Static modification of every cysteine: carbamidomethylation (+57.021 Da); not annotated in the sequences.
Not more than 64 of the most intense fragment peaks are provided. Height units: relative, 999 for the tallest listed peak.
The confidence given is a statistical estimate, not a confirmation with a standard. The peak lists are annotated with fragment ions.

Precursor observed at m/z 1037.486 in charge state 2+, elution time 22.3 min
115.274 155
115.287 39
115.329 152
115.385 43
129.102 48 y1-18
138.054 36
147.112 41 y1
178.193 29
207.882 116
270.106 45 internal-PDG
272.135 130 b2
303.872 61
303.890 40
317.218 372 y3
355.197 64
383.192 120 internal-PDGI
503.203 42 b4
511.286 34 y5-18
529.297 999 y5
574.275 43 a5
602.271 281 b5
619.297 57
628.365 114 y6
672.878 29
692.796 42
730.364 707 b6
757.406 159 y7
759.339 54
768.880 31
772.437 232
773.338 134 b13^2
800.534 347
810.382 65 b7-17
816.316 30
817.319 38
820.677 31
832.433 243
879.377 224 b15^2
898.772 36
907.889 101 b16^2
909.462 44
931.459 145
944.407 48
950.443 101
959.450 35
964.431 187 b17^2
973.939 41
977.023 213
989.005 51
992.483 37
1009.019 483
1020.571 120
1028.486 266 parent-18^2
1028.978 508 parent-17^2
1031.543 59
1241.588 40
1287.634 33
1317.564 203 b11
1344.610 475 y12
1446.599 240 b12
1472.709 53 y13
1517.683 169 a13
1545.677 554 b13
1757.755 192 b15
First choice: RDCAVKPCQSDEVPDGIK 0.99
Modified residues: only the fixed ones | Molecular formula: C84H140N26O31S2 | Calculated monoisotopic mass: 2072.9619 Da | Cleavages seen: 10 of 17 | Precursor neutral mass: 2072.957 Da | Order not fixed by the main ion series: R1-D2, C3-A4, P7-D11, P14-D15

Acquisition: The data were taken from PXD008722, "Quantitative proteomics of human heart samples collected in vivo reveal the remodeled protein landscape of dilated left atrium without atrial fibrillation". Sample species: Homo sapiens. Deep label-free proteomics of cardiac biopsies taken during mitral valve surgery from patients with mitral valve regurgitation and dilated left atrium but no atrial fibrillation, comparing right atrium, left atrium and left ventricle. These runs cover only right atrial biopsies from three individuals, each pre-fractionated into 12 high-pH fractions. Sample conditions: material: right atrium biopsy; clinical group: mitral valve regurgitation; fraction: 2. The peptides come from proteins digested with trypsin. The instrument in this experiment was Q Exactive; ions were fragmented by HCD.